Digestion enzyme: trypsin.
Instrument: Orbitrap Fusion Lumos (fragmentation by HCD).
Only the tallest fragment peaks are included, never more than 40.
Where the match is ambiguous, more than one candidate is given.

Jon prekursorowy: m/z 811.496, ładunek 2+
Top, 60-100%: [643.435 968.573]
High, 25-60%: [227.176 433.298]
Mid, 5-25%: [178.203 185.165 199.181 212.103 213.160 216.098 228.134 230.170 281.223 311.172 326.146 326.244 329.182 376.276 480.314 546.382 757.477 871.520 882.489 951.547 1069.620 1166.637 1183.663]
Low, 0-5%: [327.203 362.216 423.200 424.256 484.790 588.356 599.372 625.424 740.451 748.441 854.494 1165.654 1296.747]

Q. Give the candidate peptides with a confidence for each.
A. ILVLNTPNNPLGK(+229.16), 99%

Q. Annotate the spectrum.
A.
376.28,y1
433.30,y2
546.38,y3
643.44,y4
757.48,y5
871.52,y6
968.57,y7
484.79,y7^2
1069.62,y8
1183.66,y9
1296.75,y10
227.18,b2
326.24,b3
625.42,y4-18
740.45,y5-17
854.49,y6-17
951.55,y7-17
1165.65,y9-18
1166.64,y9-17
199.18,a2
185.17,internal-LV-28
212.10,internal-PN
213.16,internal-LV
216.10,internal-NT
228.13,internal-LN
311.17,internal-LNT-18
326.15,internal-PNN
327.20,internal-VLN
329.18,internal-LNT
423.20,internal-PNNP
230.17,intact tag

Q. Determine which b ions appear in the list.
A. b2 and b3.